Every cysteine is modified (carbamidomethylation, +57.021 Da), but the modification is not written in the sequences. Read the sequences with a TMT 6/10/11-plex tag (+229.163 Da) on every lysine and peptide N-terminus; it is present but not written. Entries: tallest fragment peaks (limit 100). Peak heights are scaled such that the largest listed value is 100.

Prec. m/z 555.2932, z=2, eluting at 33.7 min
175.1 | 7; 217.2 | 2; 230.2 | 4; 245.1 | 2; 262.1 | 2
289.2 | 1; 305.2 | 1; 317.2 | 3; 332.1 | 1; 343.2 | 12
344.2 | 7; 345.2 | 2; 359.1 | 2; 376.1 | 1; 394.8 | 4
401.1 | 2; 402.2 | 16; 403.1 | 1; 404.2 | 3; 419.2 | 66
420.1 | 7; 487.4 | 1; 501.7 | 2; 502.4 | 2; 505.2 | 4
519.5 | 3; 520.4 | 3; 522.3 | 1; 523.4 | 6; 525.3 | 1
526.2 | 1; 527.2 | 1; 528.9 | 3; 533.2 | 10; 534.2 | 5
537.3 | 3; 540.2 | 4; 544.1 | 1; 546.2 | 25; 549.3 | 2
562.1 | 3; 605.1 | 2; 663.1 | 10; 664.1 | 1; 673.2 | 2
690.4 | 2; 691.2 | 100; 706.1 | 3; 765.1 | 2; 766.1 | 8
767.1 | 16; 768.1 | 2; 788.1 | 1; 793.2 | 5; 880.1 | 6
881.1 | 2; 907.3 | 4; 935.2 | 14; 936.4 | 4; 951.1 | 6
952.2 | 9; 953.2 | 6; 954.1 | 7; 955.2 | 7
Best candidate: SSTGEPFR
Conf.: 0.99
Elemental formula: C45[13C]4H77N12[15N]O16; Calculated monoisotopic mass: 1108.5716 Da; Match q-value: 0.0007; Organism: Mus musculus; Precursor neutral mass: 1108.572 Da; Order not shown by the fragments: P6-F7
Fragment annotation: y1 at 175.1, b1 at 317.2, y3-H2O at 401.1, y3-NH3 at 402.2, y3-NH3 iso1 at 403.1, b2 at 404.2, y3 at 419.2, y3 iso1 at 420.1, b3 at 505.2, precursor-H2O^2 at 546.2, b4 at 562.1, a5 at 663.1, b5-H2O at 673.2, b5 at 691.2, y6 at 706.1, y7 at 793.2, a7 at 907.3, b7 at 935.2, b7 iso1 at 936.4

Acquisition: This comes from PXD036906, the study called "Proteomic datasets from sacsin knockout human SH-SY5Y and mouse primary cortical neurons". In terms of species, the sample is from Mus musculus. Protease for the digest: trypsin. Fragmentation type: CID. Fragment masses are of low resolution, good to about 0.5 m/z.